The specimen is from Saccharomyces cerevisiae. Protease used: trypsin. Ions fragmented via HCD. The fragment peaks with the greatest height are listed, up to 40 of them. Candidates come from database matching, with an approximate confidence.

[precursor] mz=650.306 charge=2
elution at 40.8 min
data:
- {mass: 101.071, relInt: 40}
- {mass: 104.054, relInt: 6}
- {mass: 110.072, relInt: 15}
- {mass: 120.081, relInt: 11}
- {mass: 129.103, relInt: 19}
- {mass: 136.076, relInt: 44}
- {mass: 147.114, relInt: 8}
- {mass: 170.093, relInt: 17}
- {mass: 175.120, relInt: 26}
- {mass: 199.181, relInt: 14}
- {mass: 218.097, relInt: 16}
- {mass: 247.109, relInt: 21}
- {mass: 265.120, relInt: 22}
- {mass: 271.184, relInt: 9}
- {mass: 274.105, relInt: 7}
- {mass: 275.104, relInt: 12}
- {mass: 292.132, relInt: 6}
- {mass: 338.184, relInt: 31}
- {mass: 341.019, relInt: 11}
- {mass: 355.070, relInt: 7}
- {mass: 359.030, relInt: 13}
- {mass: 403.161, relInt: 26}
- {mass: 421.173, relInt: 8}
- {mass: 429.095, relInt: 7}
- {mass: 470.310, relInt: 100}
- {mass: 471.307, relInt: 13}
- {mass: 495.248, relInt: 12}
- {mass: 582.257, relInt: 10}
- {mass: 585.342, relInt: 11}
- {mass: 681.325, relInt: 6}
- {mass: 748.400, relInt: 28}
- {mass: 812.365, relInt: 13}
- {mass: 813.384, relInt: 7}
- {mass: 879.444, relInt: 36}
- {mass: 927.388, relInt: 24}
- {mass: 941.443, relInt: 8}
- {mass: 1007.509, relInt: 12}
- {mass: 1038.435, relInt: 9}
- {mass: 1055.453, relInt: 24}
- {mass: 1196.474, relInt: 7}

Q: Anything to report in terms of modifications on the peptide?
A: The answer is no.

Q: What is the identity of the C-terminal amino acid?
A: Arginine, symbol R.

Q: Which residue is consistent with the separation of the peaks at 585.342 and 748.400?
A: Gap: 163.058 | Match: tyrosine (Y) | Residue mass: 163.063

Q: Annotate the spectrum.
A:
- Q immonium, 101.071
- M immonium, 104.054
- Y immonium, 136.076
- y1, 175.120
- a2, 265.120
- b2-H2O, 275.104
- internal-YQ, 292.132
- b3-H2O, 403.161
- b3, 421.173
- y4, 470.310
- y8-H2O++, 495.248
- y5, 585.342
- y6, 748.400
- y7, 879.444
- y8, 1007.509

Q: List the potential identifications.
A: {"EYQMYDPVVR": "confident"}
Another precursor seems to contribute: NMQDMVEDYR [z=2] - y2 338.184, y4 582.257, y5 681.325, y6 812.365, y7 927.388, y8 1055.453